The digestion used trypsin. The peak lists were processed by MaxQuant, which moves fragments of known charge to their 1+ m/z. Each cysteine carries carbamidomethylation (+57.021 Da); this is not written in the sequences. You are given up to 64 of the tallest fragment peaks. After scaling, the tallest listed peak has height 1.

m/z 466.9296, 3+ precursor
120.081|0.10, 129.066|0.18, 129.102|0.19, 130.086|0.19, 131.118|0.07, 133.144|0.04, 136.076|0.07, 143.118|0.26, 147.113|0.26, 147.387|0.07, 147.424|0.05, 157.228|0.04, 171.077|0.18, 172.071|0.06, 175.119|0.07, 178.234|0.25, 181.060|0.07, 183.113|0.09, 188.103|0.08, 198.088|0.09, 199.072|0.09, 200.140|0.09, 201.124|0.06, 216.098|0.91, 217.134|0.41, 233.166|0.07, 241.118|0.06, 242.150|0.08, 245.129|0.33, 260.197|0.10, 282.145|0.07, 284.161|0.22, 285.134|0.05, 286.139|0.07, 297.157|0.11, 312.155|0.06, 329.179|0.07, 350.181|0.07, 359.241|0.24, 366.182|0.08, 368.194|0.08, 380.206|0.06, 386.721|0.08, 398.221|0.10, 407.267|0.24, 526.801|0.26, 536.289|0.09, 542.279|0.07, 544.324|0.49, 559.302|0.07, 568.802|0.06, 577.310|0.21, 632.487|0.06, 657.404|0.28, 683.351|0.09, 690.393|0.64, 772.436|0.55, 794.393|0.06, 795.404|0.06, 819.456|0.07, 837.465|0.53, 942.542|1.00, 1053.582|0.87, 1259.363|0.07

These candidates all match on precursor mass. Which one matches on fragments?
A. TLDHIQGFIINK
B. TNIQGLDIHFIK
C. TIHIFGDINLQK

B

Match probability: 99%
Peak assignments:
- 147.113: y1
- 260.197: y2
- 407.267: y3
- 544.324: y4
- 657.404: y5
- 772.436: y6
- 386.721: y6²⁺
- 942.542: y8
- 216.098: b2
- 329.179: b3
- 129.102: y1-H2O
- 130.086: y1-NH3
- 1053.582: y9-NH3
- 526.801: y9-H2O²⁺
- 198.088: b2-H2O
- 199.072: b2-NH3
- 312.155: b3-NH3
- 188.103: a2
- 242.150: internal IQ
- 285.134: internal HF
- 286.139: internal GLD
- 398.221: internal IHF
- 120.081: immonium F